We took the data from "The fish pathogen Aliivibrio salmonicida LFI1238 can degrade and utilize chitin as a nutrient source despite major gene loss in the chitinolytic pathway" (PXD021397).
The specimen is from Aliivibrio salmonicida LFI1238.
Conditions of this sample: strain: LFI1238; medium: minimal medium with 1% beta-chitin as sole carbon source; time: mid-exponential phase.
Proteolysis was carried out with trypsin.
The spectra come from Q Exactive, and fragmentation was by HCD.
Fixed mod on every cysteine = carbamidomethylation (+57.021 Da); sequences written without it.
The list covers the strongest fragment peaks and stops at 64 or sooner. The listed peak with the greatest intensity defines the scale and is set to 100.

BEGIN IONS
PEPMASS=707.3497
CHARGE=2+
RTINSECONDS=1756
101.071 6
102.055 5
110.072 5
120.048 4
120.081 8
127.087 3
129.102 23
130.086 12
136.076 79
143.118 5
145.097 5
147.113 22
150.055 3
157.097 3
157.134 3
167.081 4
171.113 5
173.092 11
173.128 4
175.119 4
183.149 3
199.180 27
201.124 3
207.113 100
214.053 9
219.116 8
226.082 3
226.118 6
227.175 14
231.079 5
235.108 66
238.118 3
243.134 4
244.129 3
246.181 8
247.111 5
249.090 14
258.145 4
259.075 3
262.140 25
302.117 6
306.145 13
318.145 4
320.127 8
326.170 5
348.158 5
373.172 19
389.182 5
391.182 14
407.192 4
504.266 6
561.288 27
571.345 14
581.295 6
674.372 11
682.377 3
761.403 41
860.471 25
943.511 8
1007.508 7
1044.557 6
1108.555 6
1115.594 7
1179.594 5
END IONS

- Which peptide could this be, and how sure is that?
  AYATM[Oxidation]VSLGIEDK
Conf.: near certain

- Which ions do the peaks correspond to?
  {"Imm-E": 102.06, "y1-H2O": 129.10, "y1-NH3": 130.09, "Imm-Y": 136.08, "internal-LG-CO": 143.12, "internal-AT-CO": 145.10, "y1": 147.11, "internal-LG": 171.11, "internal-AT": 173.09, "internal-SL-CO": 173.13, "internal-SL": 201.12, "a2": 207.11, "internal-M[Oxidation]V-CO": 219.12, "internal-TM[Oxidation]-H2O": 231.08, "b2": 235.11, "internal-IE": 243.13, "y2-H2O": 244.13, "internal-M[Oxidation]V": 247.11, "internal-TM[Oxidation]": 249.09, "internal-SLG": 258.15, "y2": 262.14, "internal-ATM[Oxidation]-H2O": 302.12, "b3": 306.15, "internal-ATM[Oxidation]": 320.13, "internal-TM[Oxidation]V": 348.16, "y3-H2O": 373.17, "b4-H2O": 389.18, "y3": 391.18, "b4": 407.19, "y4": 504.27, "y5": 561.29, "y11-H2O 2+": 581.30, "y6": 674.37, "y7": 761.40, "y8": 860.47, "y9-CH4SO": 943.51, "y9": 1007.51, "y10-CH4SO": 1044.56, "y10": 1108.56, "y11-CH4SO": 1115.59, "y11": 1179.59}

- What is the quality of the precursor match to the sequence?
  The m/z should be 707.3501 in theory, so the error is -0.6 ppm.

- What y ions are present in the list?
  y1, y2, y3, y4, y5, y6, y7, y8, y9, y10 and y11.